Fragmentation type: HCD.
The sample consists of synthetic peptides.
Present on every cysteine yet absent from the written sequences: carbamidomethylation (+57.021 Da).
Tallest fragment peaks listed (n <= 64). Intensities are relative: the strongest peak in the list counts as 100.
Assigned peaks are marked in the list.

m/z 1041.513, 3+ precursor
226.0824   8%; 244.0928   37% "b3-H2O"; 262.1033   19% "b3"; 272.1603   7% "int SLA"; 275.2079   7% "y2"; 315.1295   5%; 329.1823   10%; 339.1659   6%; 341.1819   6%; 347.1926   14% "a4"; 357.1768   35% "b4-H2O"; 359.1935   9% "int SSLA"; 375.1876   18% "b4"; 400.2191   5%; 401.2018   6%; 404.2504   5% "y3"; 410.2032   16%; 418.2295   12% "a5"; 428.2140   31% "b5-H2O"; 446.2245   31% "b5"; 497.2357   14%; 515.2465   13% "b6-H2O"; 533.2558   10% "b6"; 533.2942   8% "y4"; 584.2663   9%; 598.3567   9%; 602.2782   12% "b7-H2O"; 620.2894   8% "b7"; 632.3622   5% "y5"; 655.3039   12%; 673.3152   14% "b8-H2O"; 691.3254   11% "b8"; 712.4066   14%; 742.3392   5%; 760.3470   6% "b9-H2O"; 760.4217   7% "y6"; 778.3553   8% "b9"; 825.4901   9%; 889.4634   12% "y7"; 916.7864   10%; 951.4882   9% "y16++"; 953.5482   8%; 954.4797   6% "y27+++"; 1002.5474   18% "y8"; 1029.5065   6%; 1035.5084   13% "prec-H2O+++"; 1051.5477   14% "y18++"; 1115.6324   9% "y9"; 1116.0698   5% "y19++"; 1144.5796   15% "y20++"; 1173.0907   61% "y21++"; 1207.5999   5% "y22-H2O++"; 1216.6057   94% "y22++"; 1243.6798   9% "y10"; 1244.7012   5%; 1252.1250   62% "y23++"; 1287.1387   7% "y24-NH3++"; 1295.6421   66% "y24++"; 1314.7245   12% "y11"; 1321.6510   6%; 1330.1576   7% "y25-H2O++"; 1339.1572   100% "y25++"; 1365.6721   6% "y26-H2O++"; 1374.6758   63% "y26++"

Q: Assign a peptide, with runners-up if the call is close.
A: SSSLASSASGGESLSEEELAQILEQVEEKK
Match confidence: near certain
Could also be: none